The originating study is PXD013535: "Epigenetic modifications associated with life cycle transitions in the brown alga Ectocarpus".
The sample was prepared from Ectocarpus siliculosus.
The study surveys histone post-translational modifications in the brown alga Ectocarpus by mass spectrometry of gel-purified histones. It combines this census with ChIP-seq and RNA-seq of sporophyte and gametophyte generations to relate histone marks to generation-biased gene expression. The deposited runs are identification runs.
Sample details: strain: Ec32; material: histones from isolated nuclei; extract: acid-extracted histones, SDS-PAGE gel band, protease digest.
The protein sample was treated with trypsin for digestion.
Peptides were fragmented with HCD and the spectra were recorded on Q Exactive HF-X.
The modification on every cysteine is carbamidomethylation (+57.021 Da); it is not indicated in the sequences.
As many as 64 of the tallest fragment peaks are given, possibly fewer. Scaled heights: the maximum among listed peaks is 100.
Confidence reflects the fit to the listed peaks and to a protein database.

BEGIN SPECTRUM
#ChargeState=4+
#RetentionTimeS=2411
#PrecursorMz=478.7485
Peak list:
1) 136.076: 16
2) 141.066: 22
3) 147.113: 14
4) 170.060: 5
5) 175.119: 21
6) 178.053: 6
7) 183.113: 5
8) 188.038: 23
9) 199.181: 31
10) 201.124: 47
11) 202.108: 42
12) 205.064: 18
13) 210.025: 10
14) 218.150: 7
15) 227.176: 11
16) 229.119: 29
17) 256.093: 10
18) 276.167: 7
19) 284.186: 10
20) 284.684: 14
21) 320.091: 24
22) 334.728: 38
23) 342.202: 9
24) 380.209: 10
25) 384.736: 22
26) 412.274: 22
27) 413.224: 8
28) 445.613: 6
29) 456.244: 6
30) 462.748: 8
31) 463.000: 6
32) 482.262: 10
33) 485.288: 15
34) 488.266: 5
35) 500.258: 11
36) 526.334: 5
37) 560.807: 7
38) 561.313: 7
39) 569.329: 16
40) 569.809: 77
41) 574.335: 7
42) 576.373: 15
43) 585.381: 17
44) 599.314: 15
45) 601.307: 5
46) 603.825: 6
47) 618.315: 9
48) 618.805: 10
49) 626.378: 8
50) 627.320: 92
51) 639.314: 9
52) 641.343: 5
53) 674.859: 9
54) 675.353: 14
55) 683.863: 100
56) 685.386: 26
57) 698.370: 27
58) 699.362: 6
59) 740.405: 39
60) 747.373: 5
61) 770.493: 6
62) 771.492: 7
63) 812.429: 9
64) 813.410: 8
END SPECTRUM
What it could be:
  GM[+15.9949]DLILDGQRVPTSHTR (prob. 0.99)
Modified residues: oxidation on M2
Calculated monoisotopic mass: 1910.9632 Da
Share of listed intensity explained: 59%
Bond coverage: 11 of 16
Protein: Glyceraldehyde-3-phosphate dehydrogenase (GAP, D7FSU9)
Protein's organism: Ectocarpus siliculosus
Peptide ends: one end was not made by the enzyme
Peak labels: 683.86 is y12++, 627.32 is y11++, 569.81 is y10++, 201.12 is DL-CO internal, 740.41 is y13++, 199.18 is LI-CO internal, 229.12 is DL internal, 320.09 is b3, 141.07 is b2-CH4SO, 175.12 is y1, 205.06 is b2, 675.35 is y12-NH3++, 500.26 is y4, 227.18 is LI internal, 256.09 is b3-CH4SO, 618.81 is y11-NH3++, 380.21 is y10+++, 482.26 is b5-CH4SO, 342.20 is DLI internal, 618.32 is y11-H2O++, 674.86 is y12-H2O++, 462.75 is p-CH4SO++++, 413.22 is y3, 561.31 is y10-H2O++ isotope, 276.17 is y2, 560.81 is y10-H2O++, 463.00 is p-CH4SO++++ isotope, 456.24 is y12+++, 601.31 is y5